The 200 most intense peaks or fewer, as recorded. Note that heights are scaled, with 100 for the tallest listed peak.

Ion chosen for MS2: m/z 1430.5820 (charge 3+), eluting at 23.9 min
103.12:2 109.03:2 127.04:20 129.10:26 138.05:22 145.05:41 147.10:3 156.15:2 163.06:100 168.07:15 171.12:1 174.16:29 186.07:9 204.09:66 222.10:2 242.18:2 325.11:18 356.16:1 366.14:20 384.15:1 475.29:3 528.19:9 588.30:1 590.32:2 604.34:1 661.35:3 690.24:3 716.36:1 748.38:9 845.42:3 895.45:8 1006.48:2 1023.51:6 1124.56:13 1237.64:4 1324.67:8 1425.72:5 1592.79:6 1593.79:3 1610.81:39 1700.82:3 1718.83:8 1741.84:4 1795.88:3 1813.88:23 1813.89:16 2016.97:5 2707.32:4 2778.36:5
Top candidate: N[Glycan:HexNAc6Hex9]ATSLTQFSADSLQK selected as M+2 [90%]
Mods: an N-glycan of composition HexNAc6Hex9 on N1 | Molecular formula: C170H279N25O101 | Matched intensity: 52% | Cleavages seen: 10 of 14 | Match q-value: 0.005
What each peak is:
mz,ion
129.10,y1-H2O
138.05,oxonium HexNAc fragment
168.07,oxonium HexNAc-2H2O
186.07,oxonium HexNAc-H2O
204.09,oxonium HexNAc
356.16,b4-H2O
366.14,oxonium HexHexNAc
475.29,y4
528.19,oxonium Hex2HexNAc
588.30,b6
590.32,y5
661.35,y6
716.36,b7
748.38,y7
845.42,b8-H2O
895.45,y8
1006.48,y9-NH3
1023.51,y9
1124.56,y10
1237.64,y11
1324.67,y12
1425.72,y13
1610.81,Y0
1813.88,Y1
2016.97,Y2

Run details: Digestion was done with trypsin.